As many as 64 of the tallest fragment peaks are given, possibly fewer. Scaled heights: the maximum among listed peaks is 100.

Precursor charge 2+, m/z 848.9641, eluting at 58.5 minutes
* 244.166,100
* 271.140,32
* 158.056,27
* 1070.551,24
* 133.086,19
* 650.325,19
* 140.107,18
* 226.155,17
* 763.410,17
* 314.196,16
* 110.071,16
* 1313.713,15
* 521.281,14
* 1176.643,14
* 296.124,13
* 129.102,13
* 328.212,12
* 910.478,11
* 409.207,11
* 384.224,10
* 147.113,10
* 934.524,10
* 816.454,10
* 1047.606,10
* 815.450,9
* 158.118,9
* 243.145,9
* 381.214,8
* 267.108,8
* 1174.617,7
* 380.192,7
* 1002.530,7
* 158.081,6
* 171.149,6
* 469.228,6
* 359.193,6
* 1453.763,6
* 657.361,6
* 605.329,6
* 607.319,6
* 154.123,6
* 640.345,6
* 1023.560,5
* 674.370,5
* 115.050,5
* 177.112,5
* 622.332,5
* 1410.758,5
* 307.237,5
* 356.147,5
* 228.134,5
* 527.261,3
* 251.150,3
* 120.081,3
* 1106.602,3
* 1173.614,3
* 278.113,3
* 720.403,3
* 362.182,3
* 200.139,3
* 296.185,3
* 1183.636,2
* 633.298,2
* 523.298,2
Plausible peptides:
  [+43.0058]-NIIHELFLTTLDPK (confidence 85%)
Formula: C78H125N19O23 | Intensity explained: 62% | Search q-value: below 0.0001 | From protein: Acyl-coenzyme A thioesterase 9, mitochondrial (Acot9, Q9R0X4) | Taxon: Mus musculus | Precursor neutral mass: 1695.914 Da
Annotation:
  244.166 y2
  271.140 b2
  158.056 b1
  650.325 b5
  226.155 y2-H2O
  763.410 b6
  110.071 H immonium
  1313.713 y11
  521.281 b4
  1176.643 y10
  129.102 y1-H2O
  910.478 b7
  384.224 b3
  147.113 y1
  934.524 y8
  1047.606 y9
  243.145 a2
  267.108 int HE
  380.192 int IHE
  359.193 y3
  1453.763 b12
  657.361 y11²⁺
  1023.560 b8
  674.370 y6
  622.332 a5
  527.261 int HELF
  251.150 int IH
  120.081 F immonium
  1106.602 b9-H2O
  362.182 int IHE-H2O
  633.298 b5-NH3

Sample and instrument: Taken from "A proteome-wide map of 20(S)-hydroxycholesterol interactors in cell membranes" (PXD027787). Sampled organism(s): Mus musculus. Sample conditions: strain: NIH3T3; material: cell lysate; extract: biotinylated 20(S)-hydroxycholesterol probe pulldown. The digest was prepared with trypsin. MS2 fragmentation method: HCD.